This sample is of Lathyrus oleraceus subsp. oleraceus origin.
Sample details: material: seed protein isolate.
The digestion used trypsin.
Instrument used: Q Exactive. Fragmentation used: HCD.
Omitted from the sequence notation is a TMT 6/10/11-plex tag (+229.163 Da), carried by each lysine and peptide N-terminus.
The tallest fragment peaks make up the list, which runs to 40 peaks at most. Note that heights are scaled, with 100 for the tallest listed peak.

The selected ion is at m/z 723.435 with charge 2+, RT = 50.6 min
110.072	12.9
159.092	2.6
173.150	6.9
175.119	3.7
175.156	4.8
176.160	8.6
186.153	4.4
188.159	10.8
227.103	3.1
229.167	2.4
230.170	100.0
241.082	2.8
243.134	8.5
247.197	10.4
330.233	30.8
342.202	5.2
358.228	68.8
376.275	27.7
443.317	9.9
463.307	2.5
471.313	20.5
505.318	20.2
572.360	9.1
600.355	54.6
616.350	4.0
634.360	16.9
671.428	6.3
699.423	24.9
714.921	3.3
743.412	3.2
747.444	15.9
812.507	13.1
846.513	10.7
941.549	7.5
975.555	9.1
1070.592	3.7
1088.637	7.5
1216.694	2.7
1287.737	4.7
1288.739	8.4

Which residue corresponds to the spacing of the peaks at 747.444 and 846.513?
Between the peaks lies a gap of 99.069, matching valine (V), for which the residue mass is 99.068.

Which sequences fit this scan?
QIEVLEEK
Match probability: 99%

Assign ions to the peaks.
230.170 whole tag | 358.228 b1 | 600.355 b3 | 330.233 a1 | 376.275 y1 | 699.423 b4 | 471.313 b2 | 505.318 y2 | 634.360 y3 | 747.444 y4 | 812.507 b5 | 846.513 y5 | 443.317 a2 | 572.360 a3 | 975.555 y6 | 243.134 IE internal | 1088.637 y7 | 941.549 b6 | 671.428 a4 | 342.202 IEV internal | 616.350 y3-H2O | 1070.592 b7 | 714.921 prec-NH3++

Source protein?
Granule-bound starch synthase 1, chloroplastic/amyloplastic (Q43092, Pisum sativum), residues 439 to 446; number of other genes with the same peptide: 1.

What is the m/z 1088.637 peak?
m/z: 1088.637 | Ion: y7 | Description: the last 7 residues (IEVLEEK), charge 1+

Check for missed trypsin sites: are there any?
None present.